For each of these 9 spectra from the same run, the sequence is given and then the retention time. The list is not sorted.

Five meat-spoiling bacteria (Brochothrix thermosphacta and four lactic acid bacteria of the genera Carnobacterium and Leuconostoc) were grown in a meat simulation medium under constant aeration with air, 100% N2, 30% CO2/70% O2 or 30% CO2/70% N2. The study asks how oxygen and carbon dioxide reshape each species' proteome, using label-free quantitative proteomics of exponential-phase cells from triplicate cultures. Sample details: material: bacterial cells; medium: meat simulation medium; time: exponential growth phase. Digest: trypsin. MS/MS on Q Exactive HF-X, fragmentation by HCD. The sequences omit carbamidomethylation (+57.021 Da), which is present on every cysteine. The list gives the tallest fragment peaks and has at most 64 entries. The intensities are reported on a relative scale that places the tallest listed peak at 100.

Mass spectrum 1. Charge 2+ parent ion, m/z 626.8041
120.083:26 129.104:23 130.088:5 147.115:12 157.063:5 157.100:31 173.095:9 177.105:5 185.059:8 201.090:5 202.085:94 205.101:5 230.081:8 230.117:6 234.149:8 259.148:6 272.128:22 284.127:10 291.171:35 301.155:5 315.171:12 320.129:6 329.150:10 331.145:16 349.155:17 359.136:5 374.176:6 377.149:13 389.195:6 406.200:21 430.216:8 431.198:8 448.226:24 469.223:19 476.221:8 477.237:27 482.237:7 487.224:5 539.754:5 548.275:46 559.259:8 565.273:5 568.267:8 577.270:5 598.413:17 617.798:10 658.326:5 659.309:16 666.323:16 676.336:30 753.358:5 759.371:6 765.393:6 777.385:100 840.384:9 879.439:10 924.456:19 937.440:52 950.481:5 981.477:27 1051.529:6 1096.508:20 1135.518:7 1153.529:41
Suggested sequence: VGDGFTQAADGSK (confident, 99%)
Peak assignments: y1+ at 147.12, y2+ at 234.15, y3+ at 291.17, y4+ at 406.20, y5+ at 477.24, y6+ at 548.28, y7+ at 676.34, y8+ at 777.39, y8++ at 389.20, y9+ at 924.46, y10+ at 981.48, y11+ at 1096.51, y12+ at 1153.53, b2+ at 157.10, b3+ at 272.13, b4+ at 329.15, b5+ at 476.22, b6+ at 577.27, y1-NH3+ at 130.09, y7-H2O+ at 658.33, y7-NH3+ at 659.31, y8-H2O+ at 759.37, y10-H2O++ at 482.24, y11-H2O++ at 539.75, y12-H2O+ at 1135.52, y12-H2O++ at 568.27, b6-H2O+ at 559.26, a2+ at 129.10, a4+ at 301.16, a5+ at 448.23, precursor-H2O++ at 617.80, int GF-CO at 177.11, int GF at 205.10, int GDG at 230.08, int TQ at 230.12, int DGF at 320.13, int GDGF at 377.15, imm(F) at 120.08
tR = 31.6 min

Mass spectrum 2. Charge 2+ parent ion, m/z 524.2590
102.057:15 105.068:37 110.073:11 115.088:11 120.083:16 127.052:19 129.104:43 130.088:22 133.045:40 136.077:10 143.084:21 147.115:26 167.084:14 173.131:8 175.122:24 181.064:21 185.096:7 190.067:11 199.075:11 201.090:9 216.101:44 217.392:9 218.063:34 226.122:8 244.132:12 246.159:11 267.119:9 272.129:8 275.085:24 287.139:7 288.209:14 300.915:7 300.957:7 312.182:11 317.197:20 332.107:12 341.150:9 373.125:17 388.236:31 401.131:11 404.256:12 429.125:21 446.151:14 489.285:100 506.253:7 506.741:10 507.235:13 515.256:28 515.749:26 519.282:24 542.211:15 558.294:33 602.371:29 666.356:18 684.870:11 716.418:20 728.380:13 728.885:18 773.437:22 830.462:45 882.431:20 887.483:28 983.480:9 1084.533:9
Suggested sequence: CGGGNITAAAR (confident, 99%)
Peak assignments: y1+ at 175.12, y2+ at 246.16, y3+ at 317.20, y4+ at 388.24, y5+ at 489.29, y6+ at 602.37, y7+ at 716.42, y8+ at 773.44, y9+ at 830.46, y10+ at 887.48, b2+ at 218.06, b3+ at 275.09, b4+ at 332.11, b5+ at 446.15, b5-NH3+ at 429.13, b6-NH3+ at 542.21, a1+ at 133.05, a2+ at 190.07, precursor-H2O++ at 515.26, precursor-NH3++ at 515.75, int AA-CO at 115.09, int AA at 143.08, int TAA-H2O at 226.12, int TAA at 244.13
tR = 26.5 min

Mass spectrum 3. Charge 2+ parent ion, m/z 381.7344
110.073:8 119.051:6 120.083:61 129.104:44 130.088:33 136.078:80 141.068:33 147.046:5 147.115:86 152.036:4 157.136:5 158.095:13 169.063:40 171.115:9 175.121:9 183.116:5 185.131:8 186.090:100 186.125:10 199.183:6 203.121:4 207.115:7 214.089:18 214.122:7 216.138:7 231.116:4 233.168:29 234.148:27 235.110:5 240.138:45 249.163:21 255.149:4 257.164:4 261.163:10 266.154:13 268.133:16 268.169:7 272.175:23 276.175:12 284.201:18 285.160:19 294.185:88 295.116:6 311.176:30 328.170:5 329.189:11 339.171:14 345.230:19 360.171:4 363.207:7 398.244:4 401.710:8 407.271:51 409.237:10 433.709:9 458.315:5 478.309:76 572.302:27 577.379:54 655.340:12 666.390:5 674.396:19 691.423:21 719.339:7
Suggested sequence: ANVALFK (confident, 99%)
Peak assignments: y1+ at 147.12, y2+ at 294.19, y3+ at 407.27, y4+ at 478.31, y5+ at 577.38, y6+ at 691.42, b2+ at 186.09, b3+ at 285.16, y1-H2O+ at 129.10, y1-NH3+ at 130.09, y2-H2O+ at 276.18, y6-NH3+ at 674.40, b2-NH3+ at 169.06, b3-NH3+ at 268.13, b4-NH3+ at 339.17, a2+ at 158.10, a3+ at 257.16, int AL-CO at 157.14, int VA at 171.12, int AL at 185.13, int NV-CO at 186.13, int NV at 214.12, int LF-CO at 233.17, int LF at 261.16, int VAL at 284.20, int NVAL at 398.24, imm(F) at 120.08
tR = 40.0 min

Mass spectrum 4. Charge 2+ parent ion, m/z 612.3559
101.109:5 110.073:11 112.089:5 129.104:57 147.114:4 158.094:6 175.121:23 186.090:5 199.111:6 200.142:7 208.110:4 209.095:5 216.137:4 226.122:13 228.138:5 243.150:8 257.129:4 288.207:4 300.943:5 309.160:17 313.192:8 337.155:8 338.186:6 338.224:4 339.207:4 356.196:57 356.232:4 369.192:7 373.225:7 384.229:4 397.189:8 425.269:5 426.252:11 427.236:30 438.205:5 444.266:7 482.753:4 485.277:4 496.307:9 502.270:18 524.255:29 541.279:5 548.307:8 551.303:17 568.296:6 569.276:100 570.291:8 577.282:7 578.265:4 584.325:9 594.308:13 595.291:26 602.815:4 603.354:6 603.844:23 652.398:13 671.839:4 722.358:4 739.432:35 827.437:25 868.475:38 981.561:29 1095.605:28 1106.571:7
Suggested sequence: KNIESGVAHIR (confident, 99%)
Peak assignments: y1+ at 175.12, y2+ at 288.21, y3+ at 425.27, y4+ at 496.31, y6+ at 652.40, y7+ at 739.43, y8+ at 868.48, y9+ at 981.56, y10+ at 1095.61, y10++ at 548.31, b2+ at 243.15, b3+ at 356.23, b4+ at 485.28, y1-NH3+ at 158.09, b2-NH3+ at 226.12, b3-H2O+ at 338.22, b3-NH3+ at 339.21, b7-NH3++ at 356.20, a1+ at 101.11, precursor-H2O++ at 603.35, precursor-NH3++ at 603.84, int GVA at 228.14, imm(H) at 110.07, imm(R-NH3) at 112.09
tR = 28.0 min

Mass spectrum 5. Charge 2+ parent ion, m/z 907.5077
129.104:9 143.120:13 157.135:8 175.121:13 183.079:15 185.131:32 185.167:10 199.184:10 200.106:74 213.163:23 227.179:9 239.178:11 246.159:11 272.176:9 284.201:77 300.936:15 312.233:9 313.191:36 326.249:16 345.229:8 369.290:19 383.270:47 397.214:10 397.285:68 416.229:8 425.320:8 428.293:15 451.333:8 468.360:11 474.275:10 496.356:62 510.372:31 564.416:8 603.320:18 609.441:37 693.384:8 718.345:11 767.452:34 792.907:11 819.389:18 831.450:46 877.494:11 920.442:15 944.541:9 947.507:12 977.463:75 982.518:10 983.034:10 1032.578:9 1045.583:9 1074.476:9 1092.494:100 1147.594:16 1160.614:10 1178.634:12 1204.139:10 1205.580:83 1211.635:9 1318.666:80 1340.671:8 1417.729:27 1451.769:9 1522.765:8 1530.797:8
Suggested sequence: IAVLVLLDGTTDEEVAR (probable, 90%)
Peak assignments: y1+ at 175.12, y2+ at 246.16, y3+ at 345.23, y4+ at 474.28, y5+ at 603.32, y6+ at 718.35, y7+ at 819.39, y8+ at 920.44, y9+ at 977.46, y10+ at 1092.49, y11+ at 1205.58, y12+ at 1318.67, y13+ at 1417.73, b2+ at 185.13, b3+ at 284.20, b4+ at 397.29, b5+ at 496.36, b6+ at 609.44, y10-H2O+ at 1074.48, b14-H2O+ at 1451.77, a2+ at 157.14, a4+ at 369.29, a5+ at 468.36, int VL-CO at 185.17, int LL-CO at 199.18, int VL at 213.16, int LL at 227.18, int VLV at 312.23, int LVL at 326.25, int AVLV at 383.27, int VLVL at 425.32
tR = 62.2 min

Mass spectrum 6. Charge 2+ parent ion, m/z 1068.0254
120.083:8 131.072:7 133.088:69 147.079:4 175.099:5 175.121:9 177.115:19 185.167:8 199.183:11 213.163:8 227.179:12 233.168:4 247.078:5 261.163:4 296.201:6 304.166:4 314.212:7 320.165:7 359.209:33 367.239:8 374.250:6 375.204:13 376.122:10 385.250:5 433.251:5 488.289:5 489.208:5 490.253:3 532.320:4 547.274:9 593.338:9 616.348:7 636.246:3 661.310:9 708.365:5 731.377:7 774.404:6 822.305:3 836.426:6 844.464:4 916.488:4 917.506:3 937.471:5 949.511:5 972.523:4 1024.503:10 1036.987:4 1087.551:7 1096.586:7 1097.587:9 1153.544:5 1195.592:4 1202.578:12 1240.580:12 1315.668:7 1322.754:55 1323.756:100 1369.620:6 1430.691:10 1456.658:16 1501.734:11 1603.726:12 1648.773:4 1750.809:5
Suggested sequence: LVTAFFSESESYLNGMPSR (confident, 99%)
Peak assignments: y1+ at 175.12, y3+ at 359.21, y4+ at 490.25, y5+ at 547.27, y7+ at 774.40, y8+ at 937.47, y9+ at 1024.50, y10+ at 1153.54, y11+ at 1240.58, y12+ at 1369.62, y13+ at 1456.66, y14+ at 1603.73, y15+ at 1750.81, b2+ at 213.16, b3+ at 314.21, b4+ at 385.25, b5+ at 532.32, b3-H2O+ at 296.20, b4-H2O+ at 367.24, a2+ at 185.17, int TAF at 320.17, imm(F) at 120.08
tR = 58.5 min

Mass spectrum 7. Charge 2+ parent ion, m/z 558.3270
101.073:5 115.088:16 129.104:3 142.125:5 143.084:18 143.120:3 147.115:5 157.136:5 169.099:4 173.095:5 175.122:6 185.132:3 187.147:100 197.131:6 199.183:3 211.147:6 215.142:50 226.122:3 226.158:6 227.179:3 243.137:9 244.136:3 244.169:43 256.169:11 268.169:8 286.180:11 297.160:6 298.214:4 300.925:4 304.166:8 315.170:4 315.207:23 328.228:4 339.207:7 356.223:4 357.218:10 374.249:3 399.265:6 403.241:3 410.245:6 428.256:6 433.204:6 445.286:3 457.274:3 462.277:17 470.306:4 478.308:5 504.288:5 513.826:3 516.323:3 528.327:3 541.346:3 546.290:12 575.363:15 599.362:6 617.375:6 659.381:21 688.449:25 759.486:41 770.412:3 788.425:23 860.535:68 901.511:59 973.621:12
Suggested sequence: TILELLEER (confident, 99%)
Peak assignments: y1+ at 175.12, y2+ at 304.17, y4+ at 546.29, y5+ at 659.38, y6+ at 788.43, y7+ at 901.51, b2+ at 215.14, b3+ at 328.23, b4+ at 457.27, y6-H2O+ at 770.41, b2-H2O+ at 197.13, a2+ at 187.15, int ILE at 356.22
tR = 58.1 min

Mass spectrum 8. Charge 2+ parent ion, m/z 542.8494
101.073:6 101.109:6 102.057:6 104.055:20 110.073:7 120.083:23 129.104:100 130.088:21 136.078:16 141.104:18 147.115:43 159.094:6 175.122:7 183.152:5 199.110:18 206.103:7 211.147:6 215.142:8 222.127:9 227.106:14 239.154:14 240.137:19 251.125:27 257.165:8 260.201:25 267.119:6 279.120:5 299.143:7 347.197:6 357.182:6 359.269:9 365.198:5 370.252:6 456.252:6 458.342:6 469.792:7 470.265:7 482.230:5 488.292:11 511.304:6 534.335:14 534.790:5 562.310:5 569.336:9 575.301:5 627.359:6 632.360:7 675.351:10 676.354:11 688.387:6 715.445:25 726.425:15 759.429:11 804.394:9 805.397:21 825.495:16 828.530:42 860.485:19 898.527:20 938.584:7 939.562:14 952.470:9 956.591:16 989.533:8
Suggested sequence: KQLGAEVVLK (confident, 99%)
Peak assignments: y1+ at 147.12, y2+ at 260.20, y3+ at 359.27, y4+ at 458.34, y7+ at 715.45, y8+ at 828.53, y9+ at 956.59, b2+ at 257.17, b3+ at 370.25, b6+ at 627.36, b7+ at 726.43, b8+ at 825.50, b9+ at 938.58, b9++ at 469.79, y1-H2O+ at 129.10, y1-NH3+ at 130.09, y9-NH3+ at 939.56, b2-H2O+ at 239.15, b2-NH3+ at 240.14, a1+ at 101.11, precursor-NH3++ at 534.34, int GAEV at 357.18, imm(Q) at 101.07, imm(E) at 102.06
tR = 35.4 min

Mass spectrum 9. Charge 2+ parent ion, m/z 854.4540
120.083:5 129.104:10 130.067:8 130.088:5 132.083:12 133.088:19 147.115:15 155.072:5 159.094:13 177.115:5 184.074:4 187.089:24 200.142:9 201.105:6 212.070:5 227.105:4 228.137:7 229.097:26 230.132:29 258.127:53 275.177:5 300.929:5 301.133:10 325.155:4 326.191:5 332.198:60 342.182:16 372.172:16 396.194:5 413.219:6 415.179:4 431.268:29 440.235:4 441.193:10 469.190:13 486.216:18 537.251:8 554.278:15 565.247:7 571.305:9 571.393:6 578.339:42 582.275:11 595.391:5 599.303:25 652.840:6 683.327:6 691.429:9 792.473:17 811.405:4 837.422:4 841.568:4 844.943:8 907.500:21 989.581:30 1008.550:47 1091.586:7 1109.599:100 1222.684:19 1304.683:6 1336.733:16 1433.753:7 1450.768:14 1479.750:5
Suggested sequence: AWNNLTTDTIFVGQK (confident, 99%)
Peak assignments: y1+ at 147.12, y2+ at 275.18, y3+ at 332.20, y4+ at 431.27, y5+ at 578.34, y6+ at 691.43, y7+ at 792.47, y8+ at 907.50, y9+ at 1008.55, y10+ at 1109.60, y11+ at 1222.68, y12+ at 1336.73, y13+ at 1450.77, b2+ at 258.13, b3+ at 372.17, b4+ at 486.22, b5+ at 599.30, y1-H2O+ at 129.10, y1-NH3+ at 130.09, y10-H2O+ at 1091.59, y13-NH3+ at 1433.75, b4-NH3+ at 469.19, b5-NH3+ at 582.28, b6-NH3+ at 683.33, a2+ at 230.13, a5+ at 571.31, int NL-CO at 200.14, int NL at 228.14, int NN at 229.10, int WN at 301.13, int NNL at 342.18, int WNN at 415.18, imm(F) at 120.08, imm(W) at 159.09
tR = 54.0 min